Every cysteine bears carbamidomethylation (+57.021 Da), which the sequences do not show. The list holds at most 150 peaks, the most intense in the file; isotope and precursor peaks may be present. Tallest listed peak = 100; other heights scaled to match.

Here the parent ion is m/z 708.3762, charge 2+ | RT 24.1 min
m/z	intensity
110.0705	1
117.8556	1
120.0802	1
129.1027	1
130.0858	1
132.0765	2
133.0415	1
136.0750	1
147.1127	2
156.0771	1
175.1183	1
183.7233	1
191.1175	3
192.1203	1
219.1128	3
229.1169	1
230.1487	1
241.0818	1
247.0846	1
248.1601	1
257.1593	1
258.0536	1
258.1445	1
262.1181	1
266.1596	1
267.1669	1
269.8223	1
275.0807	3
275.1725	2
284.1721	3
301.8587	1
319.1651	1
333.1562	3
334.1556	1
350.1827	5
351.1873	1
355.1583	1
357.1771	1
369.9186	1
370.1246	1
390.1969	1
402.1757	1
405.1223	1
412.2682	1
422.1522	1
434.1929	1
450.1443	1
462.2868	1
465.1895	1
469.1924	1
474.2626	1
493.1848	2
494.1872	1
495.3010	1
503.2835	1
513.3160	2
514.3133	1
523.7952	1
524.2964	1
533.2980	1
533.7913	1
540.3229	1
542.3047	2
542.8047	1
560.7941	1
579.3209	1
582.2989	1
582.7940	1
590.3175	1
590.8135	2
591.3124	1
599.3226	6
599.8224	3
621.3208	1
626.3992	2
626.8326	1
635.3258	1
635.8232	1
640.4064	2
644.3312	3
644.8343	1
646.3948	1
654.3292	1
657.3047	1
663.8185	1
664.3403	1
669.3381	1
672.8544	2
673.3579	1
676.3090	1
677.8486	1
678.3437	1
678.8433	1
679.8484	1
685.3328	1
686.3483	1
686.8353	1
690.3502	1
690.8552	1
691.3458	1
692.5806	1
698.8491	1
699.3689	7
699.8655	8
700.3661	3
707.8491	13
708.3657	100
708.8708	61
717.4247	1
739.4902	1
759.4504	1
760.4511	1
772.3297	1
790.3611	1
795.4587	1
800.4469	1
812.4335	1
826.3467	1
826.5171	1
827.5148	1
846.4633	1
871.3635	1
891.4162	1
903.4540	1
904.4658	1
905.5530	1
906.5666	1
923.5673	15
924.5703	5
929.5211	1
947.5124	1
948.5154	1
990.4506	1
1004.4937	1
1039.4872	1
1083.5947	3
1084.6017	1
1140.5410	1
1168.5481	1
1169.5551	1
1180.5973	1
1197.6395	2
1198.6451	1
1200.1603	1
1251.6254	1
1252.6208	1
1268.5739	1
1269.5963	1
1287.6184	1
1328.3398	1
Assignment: AFNCPSIITKHK 99%
PTMs: only the fixed ones; Formula: C63H102N18O17S; Explained intensity: 31%; Bonds covered: 11 of 11; Observed mass: 1414.738 Da; Residues whose order the peaks leave open: none
Interpreted peaks: y8 = 923.5673 | precursor-NH3++ = 699.8655 | precursor-H2O++ = 699.3689 | y10++ = 599.3226 | y8 M+1 = 924.5703 | a2 = 191.1175 | y9 = 1083.5947 | y10++ M+1 = 599.8224 | b3 = 333.1562 | b2 = 219.1128 | y2 = 284.1721 | precursor-NH3++ M+1 = 700.3661 | NC internal = 275.0807 | b4 = 493.1848 | y10 = 1197.6395 | y5 = 626.3992 | y11++ = 672.8544 | y4 = 513.3160 | y9++ = 542.3047 | y10-NH3++ = 590.8135 | y1 = 147.1127 | PSIITK internal = 640.4064 | y1-H2O = 129.1027 | y9 M+1 = 1084.6017 | y11++ M+1 = 673.3579 | y8-H2O = 905.5530 | y9-H2O++ = 533.2980 | y9++ M+1 = 542.8047 | y10 M+1 = 1198.6451 | y7 = 826.5171 | immonium F = 120.0802 | y11-NH3++ = 664.3403 | y8++ = 462.2868 | y10-NH3++ M+1 = 591.3124 | y2-H2O = 266.1596 | NC-CO internal = 247.0846 | b4 M+1 = 494.1872 | b11-H2O = 1251.6254 | FNC internal = 422.1522 | a4 = 465.1895 | y3 = 412.2682 | b11-H2O M+1 = 1252.6208 | FN internal = 262.1181 | b7 = 790.3611 | b8 = 903.4540 | a2 M+1 = 192.1203 | y6 = 739.4902 | immonium H = 110.0705 | b11++ = 635.3258 | y4-H2O = 495.3010 | y10-H2O++ = 590.3175 | b9 = 1004.4937 | TK internal = 230.1487 | y1-NH3 = 130.0858 | immonium C(cam) = 133.0415 | y7 M+1 = 827.5148 | y9-NH3++ = 533.7913

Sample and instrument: Sample details: run type: standard. Fragmentation mode: HCD. These are synthetic peptides, not a digest.